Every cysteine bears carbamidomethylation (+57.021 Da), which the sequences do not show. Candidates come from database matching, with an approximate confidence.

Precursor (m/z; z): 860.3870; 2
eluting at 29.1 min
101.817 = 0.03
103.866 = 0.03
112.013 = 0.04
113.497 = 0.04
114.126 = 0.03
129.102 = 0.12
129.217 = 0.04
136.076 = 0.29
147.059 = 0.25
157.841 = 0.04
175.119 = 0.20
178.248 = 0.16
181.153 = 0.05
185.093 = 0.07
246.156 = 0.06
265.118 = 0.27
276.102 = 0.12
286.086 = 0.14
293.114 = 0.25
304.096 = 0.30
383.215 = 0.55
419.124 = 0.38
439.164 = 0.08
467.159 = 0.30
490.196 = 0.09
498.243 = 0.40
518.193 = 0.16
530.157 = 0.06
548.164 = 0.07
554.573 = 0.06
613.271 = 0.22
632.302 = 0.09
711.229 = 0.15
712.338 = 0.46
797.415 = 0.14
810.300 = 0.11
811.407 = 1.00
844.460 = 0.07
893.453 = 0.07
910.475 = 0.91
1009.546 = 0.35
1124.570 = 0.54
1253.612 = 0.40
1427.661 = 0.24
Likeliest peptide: unknown
Measured neutral mass: 1718.759 Da

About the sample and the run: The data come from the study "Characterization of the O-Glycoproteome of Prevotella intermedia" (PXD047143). The sample originates from Prevotella intermedia ATCC 25611 = DSM 20706. Recorded for this sample: strain: ATCC 25611. The digesting enzyme was trypsin. Run on Orbitrap Fusion Lumos.